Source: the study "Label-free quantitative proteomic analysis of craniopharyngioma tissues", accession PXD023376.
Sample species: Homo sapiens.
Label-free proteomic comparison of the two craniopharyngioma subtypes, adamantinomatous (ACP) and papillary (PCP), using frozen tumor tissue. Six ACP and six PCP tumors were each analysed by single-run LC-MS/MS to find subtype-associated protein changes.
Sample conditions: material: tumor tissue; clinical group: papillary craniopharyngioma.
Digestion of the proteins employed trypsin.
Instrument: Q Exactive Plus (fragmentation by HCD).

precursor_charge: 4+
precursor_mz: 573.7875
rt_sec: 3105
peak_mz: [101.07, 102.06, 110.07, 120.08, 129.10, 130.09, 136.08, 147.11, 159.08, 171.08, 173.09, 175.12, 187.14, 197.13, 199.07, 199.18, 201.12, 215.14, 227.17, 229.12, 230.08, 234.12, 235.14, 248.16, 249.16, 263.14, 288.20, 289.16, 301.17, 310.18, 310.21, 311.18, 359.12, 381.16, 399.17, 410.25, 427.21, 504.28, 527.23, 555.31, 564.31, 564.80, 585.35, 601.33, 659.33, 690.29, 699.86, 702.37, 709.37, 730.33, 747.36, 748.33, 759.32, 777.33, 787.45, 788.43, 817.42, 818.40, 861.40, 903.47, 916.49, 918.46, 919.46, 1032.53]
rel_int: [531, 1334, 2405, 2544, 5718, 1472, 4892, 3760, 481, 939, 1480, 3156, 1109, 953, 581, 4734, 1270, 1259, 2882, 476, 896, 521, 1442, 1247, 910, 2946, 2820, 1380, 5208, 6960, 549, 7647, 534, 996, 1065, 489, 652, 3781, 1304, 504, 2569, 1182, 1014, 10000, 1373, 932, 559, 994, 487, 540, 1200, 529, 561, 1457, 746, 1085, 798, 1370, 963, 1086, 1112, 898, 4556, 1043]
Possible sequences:
  NFHQYSVEGGKETLTPSELR - 99%
Error: +1.2 ppm | Cleavages seen: 10 of 19 | Protein: Protein S100-A14 (S100A14, Q9HCY8) | Location: 28-47 | Organism: Homo sapiens | Precursor neutral mass: 2291.121 Da
What each peak is: y1 +R = 175.12 | y2 +L = 288.20 | y4 +SE = 504.28 | y5 +P = 601.33 | y5++ = 301.17 | y6 +T = 702.37 | y8 +TL = 916.49 | b3 +NFH = 399.17 | b4 +Q = 527.23 | b5 +Y = 690.29 | b6 +S = 777.33 | y13-H2O++ = 699.86 | b3-H2O = 381.16 | b6-H2O = 759.32 | b13-H2O++ = 730.33 | a2 = 234.12 | imm Q = 101.07 | imm E = 102.06 | imm H = 110.07 | imm F = 120.08 | imm Y = 136.08